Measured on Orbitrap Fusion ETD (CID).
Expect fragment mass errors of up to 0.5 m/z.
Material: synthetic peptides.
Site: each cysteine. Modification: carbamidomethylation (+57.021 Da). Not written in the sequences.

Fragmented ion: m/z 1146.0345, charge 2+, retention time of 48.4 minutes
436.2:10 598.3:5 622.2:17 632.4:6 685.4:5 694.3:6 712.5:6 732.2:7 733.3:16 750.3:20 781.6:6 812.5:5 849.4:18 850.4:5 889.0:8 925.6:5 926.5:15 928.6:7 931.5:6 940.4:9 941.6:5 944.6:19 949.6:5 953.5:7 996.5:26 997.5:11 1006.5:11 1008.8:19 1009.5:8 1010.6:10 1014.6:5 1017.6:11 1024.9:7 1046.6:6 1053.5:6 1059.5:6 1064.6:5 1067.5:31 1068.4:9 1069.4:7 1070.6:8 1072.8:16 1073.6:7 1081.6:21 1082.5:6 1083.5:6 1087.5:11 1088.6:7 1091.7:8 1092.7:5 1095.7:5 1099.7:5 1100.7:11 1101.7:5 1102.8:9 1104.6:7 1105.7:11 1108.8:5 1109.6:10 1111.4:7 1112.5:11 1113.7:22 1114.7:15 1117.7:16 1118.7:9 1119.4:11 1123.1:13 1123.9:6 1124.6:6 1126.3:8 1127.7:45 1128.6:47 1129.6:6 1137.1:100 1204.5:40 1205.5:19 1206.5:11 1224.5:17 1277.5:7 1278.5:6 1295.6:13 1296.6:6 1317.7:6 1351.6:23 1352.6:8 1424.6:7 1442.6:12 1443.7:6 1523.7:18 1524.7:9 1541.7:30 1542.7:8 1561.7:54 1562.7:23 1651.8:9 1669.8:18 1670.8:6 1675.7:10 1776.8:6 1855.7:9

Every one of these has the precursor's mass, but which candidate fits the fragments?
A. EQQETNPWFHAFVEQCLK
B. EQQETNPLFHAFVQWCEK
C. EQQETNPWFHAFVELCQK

EQQETNPLFHAFVQWCEK, choice B. Ion types: b and y; matched: 11 for A, 28 for B and 13 for C.

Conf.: 0.99
Fragment ions:
y3	436.2
b5-H2O	598.3
y4	622.2
y5-H2O	732.2
y5-NH3 or y11++	733.3
y5	750.3
y6	849.4
y6 iso1	850.4
y14++	889.0
b8	940.4
b8 iso1	941.6
y15-H2O++	944.6
y15++	953.5
y7	996.5
y7 iso1	997.5
y16++	1017.6
a9	1059.5
y8	1067.5
y8 iso1	1068.4
b9-NH3	1070.6
y17++	1081.6
b9	1087.5
b9 iso1	1088.6
parent-H2O++	1137.1
y9	1204.5
y9 iso1	1205.5
b10	1224.5
b11-H2O	1277.5
b11	1295.6
b11 iso1	1296.6
y10	1351.6
y10 iso1	1352.6
b12-H2O	1424.6
b12	1442.6
b12 iso1	1443.7
b13-H2O	1523.7
b13	1541.7
b13 iso1	1542.7
y12	1561.7
y12 iso1	1562.7
b14-H2O	1651.8
b14	1669.8
b14 iso1	1670.8
y13	1675.7
y14	1776.8
b15	1855.7